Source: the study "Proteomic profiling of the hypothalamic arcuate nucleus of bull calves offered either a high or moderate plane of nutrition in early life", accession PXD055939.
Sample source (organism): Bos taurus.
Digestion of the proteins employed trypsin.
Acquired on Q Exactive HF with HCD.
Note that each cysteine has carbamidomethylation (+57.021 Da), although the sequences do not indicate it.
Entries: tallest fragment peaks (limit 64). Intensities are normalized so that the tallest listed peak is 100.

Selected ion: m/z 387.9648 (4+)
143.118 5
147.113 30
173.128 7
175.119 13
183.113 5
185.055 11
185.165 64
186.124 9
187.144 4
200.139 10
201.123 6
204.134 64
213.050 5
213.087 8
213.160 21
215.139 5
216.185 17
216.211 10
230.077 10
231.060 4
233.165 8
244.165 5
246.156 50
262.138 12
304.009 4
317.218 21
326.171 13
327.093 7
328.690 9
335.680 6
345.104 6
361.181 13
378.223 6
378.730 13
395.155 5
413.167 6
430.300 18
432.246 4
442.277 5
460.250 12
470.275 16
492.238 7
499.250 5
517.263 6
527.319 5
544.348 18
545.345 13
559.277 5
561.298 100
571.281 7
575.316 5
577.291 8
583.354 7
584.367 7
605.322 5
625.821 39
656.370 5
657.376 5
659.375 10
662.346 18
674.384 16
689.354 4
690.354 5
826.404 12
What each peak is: 147.113: y1, 262.138: y2, 432.246: y4, 561.298: y5, 689.354: y6, 826.404: y7, 577.291: y10^2+, 625.821: y11^2+, 460.250: y12^3+, 143.118: a2, 326.171: internal PDL, 690.354: internal PDLVHQ
Putative peptide: VAKPDLVHQEAVDK (99%)
Calculated monoisotopic mass: 1547.8308 Da | Precursor error: -0.4 ppm | Matched intensity: 28% | Bonds covered: 9 of 13 | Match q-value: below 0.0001 | Protein: Microtubule-associated protein (MAP2, F1MEW3) | Protein positions: 1289-1302 | Taxon: Bos taurus